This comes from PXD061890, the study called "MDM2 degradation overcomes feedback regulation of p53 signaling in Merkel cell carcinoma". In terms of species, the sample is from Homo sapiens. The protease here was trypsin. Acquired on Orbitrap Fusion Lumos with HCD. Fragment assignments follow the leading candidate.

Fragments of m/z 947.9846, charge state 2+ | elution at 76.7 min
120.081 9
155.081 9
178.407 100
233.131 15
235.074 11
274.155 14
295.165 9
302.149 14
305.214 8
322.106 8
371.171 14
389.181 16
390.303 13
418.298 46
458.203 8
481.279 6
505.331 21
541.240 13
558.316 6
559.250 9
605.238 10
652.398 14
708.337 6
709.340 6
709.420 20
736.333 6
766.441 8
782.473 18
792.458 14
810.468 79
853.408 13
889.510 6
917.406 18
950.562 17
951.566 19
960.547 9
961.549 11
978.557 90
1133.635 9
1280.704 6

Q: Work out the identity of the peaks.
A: 120.081: immonium F, 155.081: internal PG, 235.074: internal SM[Oxidation], 295.165: y(2), 302.149: internal PGF, 305.214: intact tag, 322.106: internal SSM[Oxidation], 389.181: internal PGFS, 390.303: a(1), 418.298: b(1), 505.331: b(2), 652.398: b(3), 709.420: b(4), 782.473: a(5), 792.458: b(5)-H2O, 810.468: b(5), 853.408: y(8)-CH4SO, 889.510: b(6)-H2O, 917.406: y(8), 950.562: a(7), 951.566: a(7) 13C, 960.547: b(7)-H2O, 961.549: b(7)-H2O 13C, 978.557: b(7)

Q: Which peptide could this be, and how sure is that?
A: [TMTpro]-ISFGTPAPGFSSM[Oxidation]LY
P(correct): 85%
Runners-up: [TMTpro]-ISFGTPAP[Oxidation]GFSSMLY (15%)
The peaks do not settle the modification site.

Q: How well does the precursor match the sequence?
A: We calculate m/z 947.9826, so the error is +2.1 ppm.

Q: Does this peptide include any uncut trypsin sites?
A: There are none.